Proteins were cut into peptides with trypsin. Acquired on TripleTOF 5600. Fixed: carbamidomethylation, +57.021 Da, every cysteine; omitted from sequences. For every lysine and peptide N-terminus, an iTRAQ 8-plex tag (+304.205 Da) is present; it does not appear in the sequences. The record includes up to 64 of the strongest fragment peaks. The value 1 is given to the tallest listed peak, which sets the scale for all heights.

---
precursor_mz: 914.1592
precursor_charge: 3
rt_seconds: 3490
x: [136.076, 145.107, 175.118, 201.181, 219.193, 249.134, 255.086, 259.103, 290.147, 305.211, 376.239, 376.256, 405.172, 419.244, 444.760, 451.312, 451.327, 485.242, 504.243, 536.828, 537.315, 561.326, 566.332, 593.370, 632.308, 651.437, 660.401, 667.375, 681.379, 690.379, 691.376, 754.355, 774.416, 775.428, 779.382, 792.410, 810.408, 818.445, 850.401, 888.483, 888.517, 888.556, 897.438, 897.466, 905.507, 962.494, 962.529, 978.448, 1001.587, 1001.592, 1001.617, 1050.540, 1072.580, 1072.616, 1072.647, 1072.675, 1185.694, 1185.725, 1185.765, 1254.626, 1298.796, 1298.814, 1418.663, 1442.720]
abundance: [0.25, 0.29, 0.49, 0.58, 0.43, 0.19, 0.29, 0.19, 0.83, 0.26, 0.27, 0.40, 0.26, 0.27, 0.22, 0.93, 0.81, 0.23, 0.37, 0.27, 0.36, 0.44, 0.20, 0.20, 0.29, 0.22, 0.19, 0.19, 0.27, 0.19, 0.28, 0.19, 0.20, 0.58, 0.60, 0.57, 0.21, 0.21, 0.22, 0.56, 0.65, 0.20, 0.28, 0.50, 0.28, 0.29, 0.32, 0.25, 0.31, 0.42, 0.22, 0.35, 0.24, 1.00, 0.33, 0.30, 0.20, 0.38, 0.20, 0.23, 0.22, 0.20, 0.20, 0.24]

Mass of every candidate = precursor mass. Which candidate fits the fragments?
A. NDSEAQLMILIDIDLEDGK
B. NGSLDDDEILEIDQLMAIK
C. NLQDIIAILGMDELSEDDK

Candidate C.

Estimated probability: 0.99
Assigned peaks: 451.31 [y1], 681.38 [y3], 810.41 [y4], 897.44 [y5], 660.40 [b3], 775.43 [b4], 888.52 [b5], 1001.59 [b6], 1072.62 [b7], 1185.73 [b8], 1298.80 [b9], 792.41 [y4-18], 305.21 [tag ion]